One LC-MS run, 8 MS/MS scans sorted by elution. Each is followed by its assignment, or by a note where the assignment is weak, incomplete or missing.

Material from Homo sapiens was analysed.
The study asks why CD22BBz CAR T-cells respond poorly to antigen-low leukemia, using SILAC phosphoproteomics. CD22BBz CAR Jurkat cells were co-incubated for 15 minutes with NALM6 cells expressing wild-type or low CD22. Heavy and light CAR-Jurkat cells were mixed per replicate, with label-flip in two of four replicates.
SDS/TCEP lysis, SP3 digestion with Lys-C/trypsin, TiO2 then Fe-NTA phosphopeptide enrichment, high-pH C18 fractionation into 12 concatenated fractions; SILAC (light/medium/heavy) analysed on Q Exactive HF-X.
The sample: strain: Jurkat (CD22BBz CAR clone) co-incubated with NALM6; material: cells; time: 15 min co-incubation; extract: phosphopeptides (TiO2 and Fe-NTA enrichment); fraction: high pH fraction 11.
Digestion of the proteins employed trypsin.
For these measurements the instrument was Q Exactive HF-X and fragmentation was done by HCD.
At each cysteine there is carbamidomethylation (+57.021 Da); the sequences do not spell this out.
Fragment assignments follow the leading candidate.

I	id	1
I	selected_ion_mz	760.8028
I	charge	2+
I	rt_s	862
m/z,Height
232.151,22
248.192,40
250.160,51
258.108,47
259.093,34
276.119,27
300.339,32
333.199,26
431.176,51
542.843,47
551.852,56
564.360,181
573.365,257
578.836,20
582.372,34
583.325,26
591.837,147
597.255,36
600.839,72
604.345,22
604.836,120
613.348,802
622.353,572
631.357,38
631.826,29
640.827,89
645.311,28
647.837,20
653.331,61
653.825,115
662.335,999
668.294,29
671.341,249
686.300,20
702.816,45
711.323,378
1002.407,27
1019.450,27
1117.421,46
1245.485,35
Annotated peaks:
* 276.119 = y(2) +QE
* 250.160 = b(2) +SR[Label:13C(6)]
* 431.176 = b(3) +T[Phospho]
* 686.300 = b(6) +PSA
* 1002.407 = b(9) +SND
* 1117.421 = b(10) +D
* 1245.485 = b(11) +Q
* 258.108 = y(2)-H2O
* 259.093 = y(2)-NH3
* 232.151 = b(2)-H2O
* 333.199 = b(3)-H3PO4
* 597.255 = b(5)-H2O
* 668.294 = b(6)-H2O
* 1019.450 = b(10)-H3PO4
Proposed sequence: SR[Label:13C(6)]T[Phospho]PSASNDDQQE (confidence 0.75); alternatively S[Phospho]R[Label:13C(6)]TPSASNDDQQE (confidence 0.10)
Protein: Small glutamine-rich tetratricopeptide repeat-containing protein alpha (SGTA, O43765)

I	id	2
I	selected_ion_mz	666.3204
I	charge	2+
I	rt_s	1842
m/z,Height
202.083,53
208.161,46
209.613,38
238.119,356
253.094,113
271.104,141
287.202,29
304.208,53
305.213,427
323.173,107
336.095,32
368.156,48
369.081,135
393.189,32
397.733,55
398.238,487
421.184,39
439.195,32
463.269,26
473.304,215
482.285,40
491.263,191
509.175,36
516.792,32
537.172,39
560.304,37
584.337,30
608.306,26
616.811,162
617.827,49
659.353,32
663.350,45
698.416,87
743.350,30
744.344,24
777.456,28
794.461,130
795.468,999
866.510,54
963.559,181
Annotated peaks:
* 208.161 = y(2) +GK[Label:2H(4)]
* 305.213 = y(3) +P
* 473.304 = y(5) +PA
* 698.416 = y(7) +PQ
* 795.468 = y(8) +P
* 398.238 = y(8)++
* 866.510 = y(9) +A
* 963.559 = y(10) +P
* 482.285 = y(10)++
* 202.083 = b(2) +NS
* 369.081 = b(3) +S[Phospho]
* 537.172 = b(5) +PA
* 287.202 = y(3)-H2O
* 584.337 = y(6)-NH3
* 516.792 = y(11)-H3PO4++
* 271.104 = b(3)-H3PO4
* 368.156 = b(4)-H3PO4
* 439.195 = b(5)-H3PO4
* 509.175 = a(5)
* 323.173 = int(PPQ)
* 336.095 = int(S[Phospho]PA)
* 491.263 = int(PAPPQ)
Proposed sequence: NSS[Phospho]PAPPQPAPGK[Label:2H(4)] (confidence 0.99)
Mods: phosphorylation on S3 and a SILAC label on K13
Bond coverage: 8 of 12
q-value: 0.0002
Protein: Cyclin-dependent kinase 12 (CDK12, Q9NYV4)
Residues the ladder does not order: N1-S2, P7-Q8, P9-A10, G12-K13

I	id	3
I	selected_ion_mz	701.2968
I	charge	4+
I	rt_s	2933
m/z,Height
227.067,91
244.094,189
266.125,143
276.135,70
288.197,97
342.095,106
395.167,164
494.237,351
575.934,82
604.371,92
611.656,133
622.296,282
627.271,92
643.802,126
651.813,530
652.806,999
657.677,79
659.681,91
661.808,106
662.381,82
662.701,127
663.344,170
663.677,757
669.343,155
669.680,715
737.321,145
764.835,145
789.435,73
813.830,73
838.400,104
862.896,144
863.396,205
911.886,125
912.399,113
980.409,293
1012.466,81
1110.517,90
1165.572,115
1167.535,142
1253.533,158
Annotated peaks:
* 288.197 = y(2) +HK[Label:2H(4)]
* 838.400 = y(7)
* 1012.466 = y(9) +SS
* 813.830 = y(14)++
* 911.886 = y(16)++ +PV
* 266.125 = b(2) +HQ
* 395.167 = b(3) +E
* 494.237 = b(4) +V
* 622.296 = b(5) +Q
* 737.321 = b(6) +D
* 980.409 = b(8) +QD
* 1253.533 = y(12)-H3PO4
* 627.271 = y(12)-H3PO4++
* 764.835 = y(14)-H3PO4++
* 862.896 = y(16)-H3PO4++
* 863.396 = y(16)-H3PO4++ iso1
Proposed sequence: HQEVQDQDPVFQGS[Phospho]DSSGYQSDHK[Label:2H(4)] (confidence 0.80); alternatively something else (confidence 0.20)

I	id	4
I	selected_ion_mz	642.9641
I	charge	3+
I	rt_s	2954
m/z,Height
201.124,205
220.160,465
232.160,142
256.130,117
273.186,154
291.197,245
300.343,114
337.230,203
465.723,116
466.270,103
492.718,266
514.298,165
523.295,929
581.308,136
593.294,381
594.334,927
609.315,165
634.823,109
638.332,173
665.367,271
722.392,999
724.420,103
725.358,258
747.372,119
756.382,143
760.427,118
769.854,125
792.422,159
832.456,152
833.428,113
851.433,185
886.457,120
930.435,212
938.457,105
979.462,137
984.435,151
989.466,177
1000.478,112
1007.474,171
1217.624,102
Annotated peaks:
* 337.230 = y(3) +GVR[Label:13C(6)]
* 466.270 = y(4) +E
* 523.295 = y(5) +G
* 594.334 = y(6) +A
* 665.367 = y(7) +A
* 722.392 = y(8) +G
* 851.433 = y(9) +E
* 220.160 = b(2) +SK[Label:2H(4)]
* 291.197 = b(3) +A
* 833.428 = y(9)-H2O
* 1217.624 = y(13)-H3PO4
* 609.315 = y(13)-H3PO4++
* 769.854 = y(16)-H3PO4++
* 273.186 = b(3)-H2O
* 514.298 = b(6)-H3PO4
Proposed sequence: SK[Label:2H(4)]APGS[Phospho]PLS[Phospho]SEGAAGEGVR[Label:13C(6)] (confidence 0.75); alternatively SK[Label:2H(4)]APGS[Phospho]PLSS[Phospho]EGAAGEGVR[Label:13C(6)] (confidence 0.15)
Protein: CapZ-interacting protein (RCSD1, Q6JBY9)

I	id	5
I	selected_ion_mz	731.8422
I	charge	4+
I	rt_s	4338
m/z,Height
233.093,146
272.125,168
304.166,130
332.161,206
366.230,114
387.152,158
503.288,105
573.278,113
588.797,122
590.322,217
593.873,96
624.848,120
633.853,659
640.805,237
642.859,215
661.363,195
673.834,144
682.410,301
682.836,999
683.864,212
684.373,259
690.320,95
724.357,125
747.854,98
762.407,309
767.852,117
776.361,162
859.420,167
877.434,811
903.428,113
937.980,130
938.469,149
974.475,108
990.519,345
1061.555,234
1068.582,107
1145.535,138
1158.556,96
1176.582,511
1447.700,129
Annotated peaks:
* 366.230 = y(3) +TNK[Label:2H(4)]
* 503.288 = y(4) +H
* 590.322 = y(5) +S
* 661.363 = y(6) +A
* 762.407 = y(7) +T
* 877.434 = y(8) +D
* 990.519 = y(9) +L
* 1061.555 = y(10) +A
* 1176.582 = y(11) +D
* 588.797 = y(11)++
* 1447.700 = y(14) +DGV
* 724.357 = y(14)++
* 859.420 = y(17)++ +NGV
* 573.278 = y(17)+++
* 233.093 = b(2)-H3PO4
* 332.161 = b(3)-H3PO4
* 640.805 = b(12)-H3PO4++
* 747.854 = b(14)-H3PO4++
* 776.361 = b(15)-H3PO4++
* 272.125 = int(AEA)
* 387.152 = int(DGVD)
Proposed sequence: YS[Phospho]VLQQHAEANGVDGVDALDTASHTNK[Label:2H(4)] (confidence 0.99)
Mods: phosphorylation on S2 and a SILAC label on K27
Bond coverage: 11 of 26
Protein: Sortilin (SORT1, Q99523)
Residues the ladder does not order: Y1-A10, N11-V13, D14-V16, T25-K27

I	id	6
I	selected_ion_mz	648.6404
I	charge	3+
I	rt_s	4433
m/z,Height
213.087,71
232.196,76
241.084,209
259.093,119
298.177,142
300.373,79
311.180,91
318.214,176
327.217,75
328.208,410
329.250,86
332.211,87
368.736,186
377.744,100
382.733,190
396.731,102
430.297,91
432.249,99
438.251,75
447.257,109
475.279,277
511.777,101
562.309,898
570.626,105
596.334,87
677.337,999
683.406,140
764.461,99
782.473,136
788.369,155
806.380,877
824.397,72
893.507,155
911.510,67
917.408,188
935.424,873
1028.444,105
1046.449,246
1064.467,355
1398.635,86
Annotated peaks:
* 328.208 = y(2) +FR[Label:13C(6)]
* 475.279 = y(3) +F
* 562.309 = y(4) +S
* 677.337 = y(5) +D
* 806.380 = y(6) +E
* 935.424 = y(7) +E
* 1064.467 = y(8) +E
* 298.177 = b(3) +TPV
* 430.297 = b(4) +K[Label:2H(4)]
* 311.180 = y(2)-NH3
* 788.369 = y(6)-H2O
* 917.408 = y(7)-H2O
* 1046.449 = y(8)-H2O
* 683.406 = b(7)-H3PO4
* 782.473 = b(8)-H3PO4
* 911.510 = b(9)-H3PO4
* 232.196 = int(VK[Label:2H(4)])
* 241.084 = int(EE-H2O)
* 259.093 = int(EE)
* 329.250 = int(PVK[Label:2H(4)])
Proposed sequence: TPVK[Label:2H(4)]PS[Phospho]SVEEEDSFFR[Label:13C(6)] (confidence 0.65); alternatively TPVK[Label:2H(4)]PSS[Phospho]VEEEDSFFR[Label:13C(6)] (confidence 0.30)
Protein: AF4/FMR2 family member 4 (AFF4, Q9UHB7)

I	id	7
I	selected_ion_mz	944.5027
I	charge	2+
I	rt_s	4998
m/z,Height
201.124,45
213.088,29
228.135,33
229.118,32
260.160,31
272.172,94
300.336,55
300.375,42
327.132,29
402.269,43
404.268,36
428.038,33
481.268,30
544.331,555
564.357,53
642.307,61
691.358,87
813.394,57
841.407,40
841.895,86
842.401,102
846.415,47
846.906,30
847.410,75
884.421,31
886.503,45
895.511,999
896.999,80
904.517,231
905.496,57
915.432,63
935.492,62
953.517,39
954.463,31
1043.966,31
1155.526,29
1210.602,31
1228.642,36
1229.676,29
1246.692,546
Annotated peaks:
* 1246.692 = y(12)
* 404.268 = b(4)
* 642.307 = b(6) +AS[Phospho]
* 1229.676 = y(12)-NH3
* 544.331 = b(6)-H3PO4
* 895.511 = precursor-H3PO4++
* 935.492 = precursor-H2O++
Proposed sequence: GALR[Label:13C(6)]AS[Phospho]PPSFPSGSPVLR[Label:13C(6)] (confidence 0.40); alternatively something else (confidence 0.60)

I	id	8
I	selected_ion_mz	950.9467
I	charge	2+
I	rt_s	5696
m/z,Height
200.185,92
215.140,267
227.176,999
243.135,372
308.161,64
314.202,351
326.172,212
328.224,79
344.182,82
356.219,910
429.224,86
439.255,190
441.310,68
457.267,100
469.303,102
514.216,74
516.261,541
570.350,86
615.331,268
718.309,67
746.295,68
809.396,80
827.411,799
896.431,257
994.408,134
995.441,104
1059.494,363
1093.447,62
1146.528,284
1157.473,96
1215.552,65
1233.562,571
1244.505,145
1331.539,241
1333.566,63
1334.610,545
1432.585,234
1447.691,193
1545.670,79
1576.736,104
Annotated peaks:
* 314.202 = y(2) +YK[Label:2H(4)]
* 516.261 = y(4) +SD
* 615.331 = y(5) +V
* 827.411 = y(7) +PD
* 994.408 = y(8) +S[Phospho]
* 1157.473 = y(9) +Y
* 1244.505 = y(10) +S
* 1331.539 = y(11) +S
* 1432.585 = y(12) +T
* 1545.670 = y(13) +L
* 227.176 = b(2) +LL
* 356.219 = b(3) +E
* 469.303 = b(4) +L
* 570.350 = b(5) +T
* 809.396 = y(7)-H2O
* 896.431 = y(8)-H3PO4
* 1059.494 = y(9)-H3PO4
* 1146.528 = y(10)-H3PO4
* 1233.562 = y(11)-H3PO4
* 1334.610 = y(12)-H3PO4
* 1447.691 = y(13)-H3PO4
* 1576.736 = y(14)-H3PO4
* 328.224 = a(3)
* 441.310 = a(4)
* 215.140 = int(LT)
* 243.135 = int(LE)
* 326.172 = int(ELT-H2O)
* 344.182 = int(ELT)
* 457.267 = int(LELT)
* 514.216 = int(PDVSD)
Proposed sequence: LLELTSSYS[Phospho]PDVSDYK[Label:2H(4)] (confidence 0.99)
Mods: phosphorylation on S9 and a SILAC label on K16
Bond coverage: 11 of 15
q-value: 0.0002
Protein: Coilin (COIL, P38432)
Residues the ladder does not order: P10-D11, S13-D14, Y15-K16